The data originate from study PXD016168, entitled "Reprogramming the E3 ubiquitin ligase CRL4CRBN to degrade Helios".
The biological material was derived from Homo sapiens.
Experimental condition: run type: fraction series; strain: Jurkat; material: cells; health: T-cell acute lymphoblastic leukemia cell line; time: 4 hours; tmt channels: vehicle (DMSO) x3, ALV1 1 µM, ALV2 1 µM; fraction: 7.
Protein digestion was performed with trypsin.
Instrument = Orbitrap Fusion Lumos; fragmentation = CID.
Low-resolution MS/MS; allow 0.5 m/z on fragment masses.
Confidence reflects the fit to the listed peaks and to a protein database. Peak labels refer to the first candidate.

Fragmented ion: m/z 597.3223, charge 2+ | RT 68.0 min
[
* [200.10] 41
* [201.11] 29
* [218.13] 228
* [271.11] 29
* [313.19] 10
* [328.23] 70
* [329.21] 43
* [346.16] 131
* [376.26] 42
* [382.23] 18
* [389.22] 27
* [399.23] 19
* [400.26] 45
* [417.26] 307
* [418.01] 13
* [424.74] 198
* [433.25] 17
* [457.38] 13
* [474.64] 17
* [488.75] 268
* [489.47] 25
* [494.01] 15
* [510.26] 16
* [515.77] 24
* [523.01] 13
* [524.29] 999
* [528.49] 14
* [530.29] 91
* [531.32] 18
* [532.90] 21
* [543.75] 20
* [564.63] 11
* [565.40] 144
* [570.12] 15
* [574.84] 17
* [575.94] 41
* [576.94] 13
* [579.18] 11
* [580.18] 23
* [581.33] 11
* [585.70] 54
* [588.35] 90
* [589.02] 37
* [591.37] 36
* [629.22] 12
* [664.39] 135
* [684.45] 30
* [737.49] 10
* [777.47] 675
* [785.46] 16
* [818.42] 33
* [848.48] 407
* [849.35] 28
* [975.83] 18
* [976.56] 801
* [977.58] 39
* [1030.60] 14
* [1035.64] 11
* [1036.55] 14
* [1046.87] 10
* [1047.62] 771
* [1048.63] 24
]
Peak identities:
mz,ion
200.10,y2-H2O
218.13,y2
328.23,y3-H2O
346.16,y3
400.26,y4-NH3
417.26,y4
530.29,y5
531.32,y5 13C
565.40,b3
588.35,parent-H2O++
664.39,b4
777.47,b5
848.48,b6
849.35,b6 13C
976.56,b7
977.58,b7 13C
1047.62,b8
1048.63,b8 13C
Ranked matches:
  (tmt)-GYDVIAQAQ (confidence 0.99)
Modified residues: a TMT 6/10/11-plex tag on the N-terminus | Elemental formula: C50[13C]4H85N12[15N]O17 | Mass error: +0.8 ppm | Matched intensity: 63% | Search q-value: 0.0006 | Peptide ends: one end was not made by the enzyme | Residues the ladder does not order: G1-D3